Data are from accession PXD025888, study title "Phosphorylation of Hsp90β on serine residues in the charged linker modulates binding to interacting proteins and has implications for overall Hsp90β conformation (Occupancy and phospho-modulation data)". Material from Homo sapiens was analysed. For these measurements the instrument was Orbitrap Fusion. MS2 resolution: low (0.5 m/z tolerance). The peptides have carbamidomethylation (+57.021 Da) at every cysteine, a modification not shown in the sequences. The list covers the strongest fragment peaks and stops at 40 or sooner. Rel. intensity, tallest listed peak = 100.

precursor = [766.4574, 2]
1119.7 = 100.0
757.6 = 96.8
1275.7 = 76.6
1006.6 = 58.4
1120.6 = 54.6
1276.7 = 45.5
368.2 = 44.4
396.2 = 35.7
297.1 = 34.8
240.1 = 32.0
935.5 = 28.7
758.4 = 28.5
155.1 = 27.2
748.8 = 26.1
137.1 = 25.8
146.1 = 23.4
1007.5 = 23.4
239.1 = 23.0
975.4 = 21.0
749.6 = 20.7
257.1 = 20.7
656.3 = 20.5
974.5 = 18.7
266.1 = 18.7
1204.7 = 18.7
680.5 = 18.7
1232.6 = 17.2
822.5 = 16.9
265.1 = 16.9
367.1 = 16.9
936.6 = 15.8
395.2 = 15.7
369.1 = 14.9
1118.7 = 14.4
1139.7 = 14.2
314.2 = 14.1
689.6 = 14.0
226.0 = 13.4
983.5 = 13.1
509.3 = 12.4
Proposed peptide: QQGVLALR(+10)PYLQK(+8)
P(correct): 0.99
Next best: none
Formula: C57[13C]12H116N14[15N]6O18; Monoisotopic mass: 1530.9001 Da; Mass error: +0.1 ppm; Explained intensity: 75%; From protein: Methionine--tRNA ligase, cytoplasmic (MARS1, P56192); Stretches of unproven order: P9-Q12
Ions assigned:
155.1,y1+ +K(+8)
656.3,y5+
822.5,y6+ +R(+10)
935.5,y7+ +L
1006.6,y8+ +A
1119.7,y9+ +L
1275.7,y11+ +GV
257.1,b2+ +QQ
314.2,b3+ +G
689.6,b12++
137.1,y1-H2O+
265.1,y2-H2O+
266.1,y2-NH3+
239.1,b2-H2O+
240.1,b2-NH3+
297.1,b3-NH3+
395.2,b4-H2O+
509.3,b5-NH3+
1118.7,b10-H2O+
1232.6,b11-NH3+
396.2,y3+ or b4-NH3+
757.6,precursor-H2O++
936.6,y7+ 13C
1007.5,y8+ 13C
1120.6,y9+ 13C
1276.7,y11+ 13C